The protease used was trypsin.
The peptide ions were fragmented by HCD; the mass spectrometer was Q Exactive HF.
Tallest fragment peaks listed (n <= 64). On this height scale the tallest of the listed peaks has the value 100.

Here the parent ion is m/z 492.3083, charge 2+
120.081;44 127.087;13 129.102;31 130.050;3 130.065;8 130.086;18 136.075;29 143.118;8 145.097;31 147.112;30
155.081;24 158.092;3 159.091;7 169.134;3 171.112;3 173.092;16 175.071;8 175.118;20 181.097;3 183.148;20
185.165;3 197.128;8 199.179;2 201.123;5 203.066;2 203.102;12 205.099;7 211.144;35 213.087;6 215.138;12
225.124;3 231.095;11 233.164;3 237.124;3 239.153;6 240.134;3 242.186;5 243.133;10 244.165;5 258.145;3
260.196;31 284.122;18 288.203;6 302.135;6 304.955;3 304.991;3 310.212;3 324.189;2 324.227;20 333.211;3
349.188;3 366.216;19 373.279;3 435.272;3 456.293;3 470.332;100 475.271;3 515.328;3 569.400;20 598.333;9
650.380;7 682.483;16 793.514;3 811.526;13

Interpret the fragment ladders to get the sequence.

Neutral mass 982.602 Da (precursor m/z 492.3083, 2+).

Reading from the C-terminal end, the y series starts at water plus a proton (19.018):
y1 147.112: +128.094 = K
y2 260.196: +113.084 = L/I
y3 373.279: +113.083 = L/I
y4 470.332: +97.053 = P
y5 569.400: +99.068 = V
y6 682.483: +113.083 = L/I
y7 811.526: +129.043 = E
MH+ minus the last y ion: 172.08 = perhaps A + T (order unknown)

b ladder, read from the N-terminal end, beginning with a proton (1.007):
b2 173.092: +172.085 = perhaps A + T (order unknown)
b3 302.135: +129.043 = E

These singly charged ions give only part of the sequence: [172.085 Da]ELVPLLK. Each L may be isoleucine.

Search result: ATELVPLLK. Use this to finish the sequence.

172.085 Da is AT, whose residues add up to 172.085.
Peptide mass: 982.606 Da (calculated).

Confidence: 99%
Labelled peaks:
| m/z | ion |
|---|---|
| 147.112 | y1 |
| 260.196 | y2 |
| 373.279 | y3 |
| 470.332 | y4 |
| 569.400 | y5 |
| 682.483 | y6 |
| 811.526 | y7 |
| 173.092 | b2 |
| 302.135 | b3 |
| 129.102 | y1-H2O |
| 130.086 | y1-NH3 |
| 242.186 | y2-H2O |
| 793.514 | y7-H2O |
| 155.081 | b2-H2O |
| 284.122 | b3-H2O |
| 145.097 | a2 |
| 169.134 | internal VP-CO |
| 183.148 | internal PL-CO |
| 197.128 | internal VP |
| 203.102 | internal TE-CO |
| 211.144 | internal PL |
| 213.087 | internal TE-H2O |
| 215.138 | internal EL-CO |
| 225.124 | internal EL-H2O |
| 231.095 | internal TE |
| 243.133 | internal EL |
| 310.212 | internal LVP |
| 324.227 | internal PLL |